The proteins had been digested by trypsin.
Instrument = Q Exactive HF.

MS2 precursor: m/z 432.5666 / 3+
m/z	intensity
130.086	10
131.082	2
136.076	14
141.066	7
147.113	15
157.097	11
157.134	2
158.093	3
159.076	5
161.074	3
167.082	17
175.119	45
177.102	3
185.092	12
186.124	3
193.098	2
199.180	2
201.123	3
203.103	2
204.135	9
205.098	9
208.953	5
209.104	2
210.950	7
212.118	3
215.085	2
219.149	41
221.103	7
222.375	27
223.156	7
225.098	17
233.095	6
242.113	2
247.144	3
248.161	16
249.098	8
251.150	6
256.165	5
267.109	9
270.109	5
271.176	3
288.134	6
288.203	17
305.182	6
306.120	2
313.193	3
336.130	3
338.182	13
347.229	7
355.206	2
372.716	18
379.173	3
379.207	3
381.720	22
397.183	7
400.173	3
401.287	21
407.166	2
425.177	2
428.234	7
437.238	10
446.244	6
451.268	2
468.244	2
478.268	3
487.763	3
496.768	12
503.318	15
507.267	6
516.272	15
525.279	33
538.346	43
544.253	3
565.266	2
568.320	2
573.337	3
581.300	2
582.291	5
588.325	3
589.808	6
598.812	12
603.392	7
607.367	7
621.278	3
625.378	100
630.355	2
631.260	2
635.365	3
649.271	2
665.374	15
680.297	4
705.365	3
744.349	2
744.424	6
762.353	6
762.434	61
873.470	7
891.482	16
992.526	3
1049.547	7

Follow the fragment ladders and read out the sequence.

With m/z 432.5666 and charge 3+, the precursor has a neutral mass of 1294.678 Da.

The y series is read from the C-terminus and starts from water plus a proton (19.018):
y1 175.119: +156.101 = R
y2 288.203: +113.084 = L/I
y3 401.287: +113.084 = L/I
y4 538.346: +137.059 = H
y5 625.378: +87.032 = S
y6 762.434: +137.056 = H
y7 891.482: +129.048 = E
y8 992.526: +101.044 = T
y9 1049.547: +57.021 = G
Subtracting the last y ion from MH+: 246.14 = a gap (could be F + V, in either order)

Result: {246.14}GTEHSHLLR, incomplete where a mass is shown. Leu and Ile weigh the same, so both are written L.

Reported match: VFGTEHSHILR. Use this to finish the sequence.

246.14 Da is VF, whose residues add up to 246.137.
The peptide's calculated mass is 1294.678 Da.

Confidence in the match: 0.99
What each peak is:
625.378 y5
762.434 y6
175.119 y1
538.346 y4
219.149 a2
525.279 y9++
381.720 y6++
401.287 y3
372.716 y6-H2O++
288.203 y2
225.098 int. HS
891.482 y7
516.272 y9-H2O++
338.182 int. SHI
496.768 y8++
598.812 y10++
437.238 y7-H2O++
205.098 int. FG
267.109 int. EH
249.098 int. EH-H2O
607.367 y5-H2O
141.066 int. GT-H2O
223.156 int. HI-CO
1049.547 y9
873.470 y7-H2O
589.808 y10-H2O++
744.424 y6-H2O
251.150 int. HI
446.244 y7++
159.076 int. GT
487.763 y8-H2O++
313.193 y5++
271.176 y2-NH3
177.102 int. FG-CO
158.093 y1-NH3
247.144 b2
992.526 y8
425.177 int. GTEH
131.082 int. GT-CO
451.268 int. SHIL